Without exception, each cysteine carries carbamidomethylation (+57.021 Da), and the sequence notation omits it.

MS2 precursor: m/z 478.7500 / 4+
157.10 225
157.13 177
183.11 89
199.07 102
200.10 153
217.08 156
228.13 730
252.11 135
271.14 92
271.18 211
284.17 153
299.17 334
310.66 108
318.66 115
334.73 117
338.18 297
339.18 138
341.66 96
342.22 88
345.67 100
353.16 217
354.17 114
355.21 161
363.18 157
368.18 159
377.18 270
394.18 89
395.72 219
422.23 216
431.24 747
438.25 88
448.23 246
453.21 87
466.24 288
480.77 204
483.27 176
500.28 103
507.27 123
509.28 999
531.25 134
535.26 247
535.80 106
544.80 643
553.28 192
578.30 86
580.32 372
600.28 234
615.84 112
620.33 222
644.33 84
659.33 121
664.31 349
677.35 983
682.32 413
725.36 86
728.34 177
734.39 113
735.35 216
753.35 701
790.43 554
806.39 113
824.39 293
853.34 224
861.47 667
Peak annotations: 284.17 y2, 355.21 y3, 483.27 y4, 620.33 y5, 310.66 y5^2, 677.35 y6, 339.18 y6^2, 790.43 y7, 395.72 y7^2, 861.47 y8, 431.24 y8^2, 480.77 y9^2, 509.28 y10^2, 544.80 y11^2, 580.32 y12^2, 615.84 y13^2, 252.11 b3, 353.16 b4, 466.24 b5, 553.28 b6, 682.32 b7, 341.66 b7^2, 753.35 b8, 377.18 b8^2, 824.39 b9, 338.18 y3-NH3, 448.23 b5-H2O, 535.26 b6-H2O, 664.31 b7-H2O, 735.35 b8-H2O, 368.18 b8-H2O^2, 438.25 a5, 725.36 a8, 157.10 int(GV), 199.07 int(SE-H2O), 200.10 int(QA), 217.08 int(SE), 228.13 int(AGV), 271.14 int(AAAG), 299.17 int(AAGV), 394.18 int(GHQA)
Candidates, best first:
#1 GGHTLSEAAAGVALGHQAHK (confidence 99%)
PTMs: none
Chemical formula: C81H130N28O26
Theoretical neutral mass: 1910.9711 Da
Mass error: -0.1 ppm
Matched intensity: 80%
Cleavages seen: 16 of 19
From protein: Glycine zipper domain-containing protein (RvY_10343-1, A0A1D1VCG1)

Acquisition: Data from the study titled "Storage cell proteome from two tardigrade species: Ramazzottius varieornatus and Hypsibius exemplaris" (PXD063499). The study covers Ramazzottius varieornatus and Hypsibius exemplaris. Conditions of this sample: material: storage cells; treatment: starved 48 h. enzyme=trypsin. Fragmentation: HCD; instrument: Orbitrap Exploris 480.